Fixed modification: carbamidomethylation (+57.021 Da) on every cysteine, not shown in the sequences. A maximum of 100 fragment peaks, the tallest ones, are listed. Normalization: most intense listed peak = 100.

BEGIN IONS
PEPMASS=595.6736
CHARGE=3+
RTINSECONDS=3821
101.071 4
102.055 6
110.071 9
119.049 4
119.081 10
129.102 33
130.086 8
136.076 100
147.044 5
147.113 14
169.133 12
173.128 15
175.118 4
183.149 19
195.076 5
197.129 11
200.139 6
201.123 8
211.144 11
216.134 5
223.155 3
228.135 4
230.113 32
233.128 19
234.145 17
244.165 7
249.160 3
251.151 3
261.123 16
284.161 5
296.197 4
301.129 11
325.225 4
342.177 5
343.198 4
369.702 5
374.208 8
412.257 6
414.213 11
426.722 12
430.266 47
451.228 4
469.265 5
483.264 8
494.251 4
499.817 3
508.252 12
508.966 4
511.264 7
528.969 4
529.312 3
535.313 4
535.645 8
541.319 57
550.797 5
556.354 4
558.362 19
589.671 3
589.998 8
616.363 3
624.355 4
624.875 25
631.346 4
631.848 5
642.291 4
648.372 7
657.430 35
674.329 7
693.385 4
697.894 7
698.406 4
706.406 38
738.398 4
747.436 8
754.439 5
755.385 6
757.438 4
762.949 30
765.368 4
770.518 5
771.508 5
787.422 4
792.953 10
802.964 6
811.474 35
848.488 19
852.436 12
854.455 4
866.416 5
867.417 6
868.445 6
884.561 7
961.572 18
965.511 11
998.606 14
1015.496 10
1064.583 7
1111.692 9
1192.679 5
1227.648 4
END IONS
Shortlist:
- YPIYHINNIVKPVSK (prob. 0.99)
Error: +0.3 ppm
Intensity explained: 69%
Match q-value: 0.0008
Protein: Phosphoenolpyruvate carboxykinase (ATP) (pckA, A0A6N2V4I3)
Position in protein: 331-345
Precursor neutral mass: 1783.999 Da
Specificity: one end was not made by the enzyme
Stretches of unproven order: P12-V13
Ion assignments: imm H at 110.07, y1-H2O at 129.10, y1-NH3 at 130.09, imm Y at 136.08, y1 at 147.11, int PV-CO at 169.13, int PI-CO at 183.15, int PV at 197.13, int IN-CO at 200.14, int PI at 211.14, y2-H2O at 216.13, int HI-CO at 223.16, int IN at 228.14, a2 at 233.13, y2 at 234.15, int HI at 251.15, b2 at 261.12, int PVS at 284.16, int YH at 301.13, int VKP at 325.23, int INN at 342.18, b3 at 374.21, y4-H2O at 412.26, int IYH at 414.21, y4 at 430.27, b7^2+ at 451.23, b8^2+ at 508.25, y13^3+ at 508.97, int PIYH at 511.26, y14^3+ at 541.32, y5 at 558.36, prec-H2O^3+ at 589.67, prec-NH3^3+ at 590.00, y11-NH3^2+ at 616.36, int PIYHI at 624.36, y11^2+ at 624.88, y6 at 657.43, b5 at 674.33, y12-NH3^2+ at 697.89, y12^2+ at 706.41, int PIYHIN at 738.40, y13-NH3^2+ at 754.44, y13^2+ at 762.95, y7 at 770.52, b6 at 787.42, y14-NH3^2+ at 802.96, y14^2+ at 811.47, y8 at 884.56, y9 at 998.61, b8 at 1015.50, y10 at 1111.69, b10 at 1227.65

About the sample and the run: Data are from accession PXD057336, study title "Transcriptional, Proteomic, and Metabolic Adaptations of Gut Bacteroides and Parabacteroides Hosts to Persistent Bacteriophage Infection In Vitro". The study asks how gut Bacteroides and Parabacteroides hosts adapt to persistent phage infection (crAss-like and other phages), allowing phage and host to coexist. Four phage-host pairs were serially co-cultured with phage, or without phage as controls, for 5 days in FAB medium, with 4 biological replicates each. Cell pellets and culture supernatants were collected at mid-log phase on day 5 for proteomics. Digested with trypsin. Run on Orbitrap Exploris 480, fragmented with HCD.